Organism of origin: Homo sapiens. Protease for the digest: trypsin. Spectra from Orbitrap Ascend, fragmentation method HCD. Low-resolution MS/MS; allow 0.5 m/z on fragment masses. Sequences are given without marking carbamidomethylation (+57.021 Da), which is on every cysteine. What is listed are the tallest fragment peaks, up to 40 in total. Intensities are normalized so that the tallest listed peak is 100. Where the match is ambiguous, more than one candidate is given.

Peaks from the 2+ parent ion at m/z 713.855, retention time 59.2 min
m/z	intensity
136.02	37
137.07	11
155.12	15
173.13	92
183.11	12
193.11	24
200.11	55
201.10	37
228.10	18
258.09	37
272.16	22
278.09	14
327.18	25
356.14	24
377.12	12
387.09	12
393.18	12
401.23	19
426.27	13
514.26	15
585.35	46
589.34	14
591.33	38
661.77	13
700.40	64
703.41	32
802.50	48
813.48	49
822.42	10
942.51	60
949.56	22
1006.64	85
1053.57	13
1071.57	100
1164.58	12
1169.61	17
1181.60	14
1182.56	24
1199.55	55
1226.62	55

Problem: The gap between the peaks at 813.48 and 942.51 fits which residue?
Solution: Measured gap 129.03 versus residue mass 129.04: a match to glutamate (E).

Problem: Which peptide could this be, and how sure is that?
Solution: NLQEEIDALESR[Label:13C(6)15N(4)] 99%

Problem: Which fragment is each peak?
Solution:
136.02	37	unknown
137.07	11	unknown
155.12	15	unknown
173.13	92	unknown
183.11	12	unknown
193.11	24	unknown
200.11	55	a2
201.10	37	unknown
228.10	18	b2
258.09	37	unknown
272.16	22	y2
278.09	14	unknown
327.18	25	unknown
356.14	24	b3
377.12	12	unknown
387.09	12	unknown
393.18	12	unknown
401.23	19	y3
426.27	13	unknown
514.26	15	y4
585.35	46	y5
589.34	14	unknown
591.33	38	unknown
661.77	13	unknown
700.40	64	y6
703.41	32	unknown
802.50	48	unknown
813.48	49	y7
822.42	10	unknown
942.51	60	y8
949.56	22	unknown
1006.64	85	unknown
1053.57	13	y9-H2O
1071.57	100	y9
1164.58	12	unknown
1169.61	17	unknown
1181.60	14	y10-H2O
1182.56	24	y10-NH3
1199.55	55	y10
1226.62	55	unknown

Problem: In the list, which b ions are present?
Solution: b2 and b3.

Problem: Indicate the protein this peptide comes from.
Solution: Prefoldin subunit 4 (PFDN4, Q9NQP4), residues 93 to 104.

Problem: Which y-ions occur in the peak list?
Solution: y2, y3, y4, y5, y6, y7, y8, y9 and y10.